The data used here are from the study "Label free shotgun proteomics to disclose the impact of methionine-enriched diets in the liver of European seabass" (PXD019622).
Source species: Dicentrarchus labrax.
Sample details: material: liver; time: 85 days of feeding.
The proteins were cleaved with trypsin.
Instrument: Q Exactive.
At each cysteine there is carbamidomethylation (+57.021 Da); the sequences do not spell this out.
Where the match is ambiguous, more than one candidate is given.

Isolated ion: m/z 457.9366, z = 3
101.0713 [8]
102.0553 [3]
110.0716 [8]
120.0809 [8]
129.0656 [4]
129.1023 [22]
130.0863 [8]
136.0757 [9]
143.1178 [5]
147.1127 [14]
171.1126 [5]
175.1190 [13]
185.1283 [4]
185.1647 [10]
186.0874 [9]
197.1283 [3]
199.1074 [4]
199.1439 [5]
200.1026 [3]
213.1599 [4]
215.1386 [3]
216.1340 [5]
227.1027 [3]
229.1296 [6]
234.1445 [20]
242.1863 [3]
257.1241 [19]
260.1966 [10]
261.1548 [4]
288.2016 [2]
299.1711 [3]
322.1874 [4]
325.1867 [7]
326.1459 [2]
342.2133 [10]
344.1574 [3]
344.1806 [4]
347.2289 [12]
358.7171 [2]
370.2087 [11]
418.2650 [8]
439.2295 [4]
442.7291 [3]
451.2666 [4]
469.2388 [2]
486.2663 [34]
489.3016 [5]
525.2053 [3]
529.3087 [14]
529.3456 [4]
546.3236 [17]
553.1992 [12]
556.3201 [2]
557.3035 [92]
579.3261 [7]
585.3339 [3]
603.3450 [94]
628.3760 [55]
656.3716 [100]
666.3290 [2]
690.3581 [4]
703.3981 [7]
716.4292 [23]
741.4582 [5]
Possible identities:
* RISEAVIGGAALSK, 99%
Mods: none; Elemental formula: C59H106N18O19; Error: -0.1 ppm; Backbone bonds with an ion: 10 of 13; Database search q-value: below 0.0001; Measured neutral mass: 1370.788 Da; Residues the ladder does not order: R1-E4
Peak labels: int. GA-CO (101.0713); E immonium (102.0553); int. GA (129.0656); y1-H2O (129.1023); y1-NH3 (130.0863); int. AV-CO (143.1178); y1 (147.1127); int. AV (171.1126); int. AL (185.1283); int. VI-CO (185.1647); int. GGA (186.0874); int. GAA (200.1026); int. VI (213.1599); y2-H2O (216.1340); y2 (234.1445); int. GGAA (257.1241); int. IGGA (299.1711); y3 (347.2289); y8++ (358.7171); y4 (418.2650); b4-NH3 (469.2388); b4 (486.2663); y5 (489.3016); a5 (529.3087); y6 (546.3236); b5 (557.3035); y7-H2O (585.3339); y7 (603.3450); a6 (628.3760); b6 (656.3716); y8 (716.4292)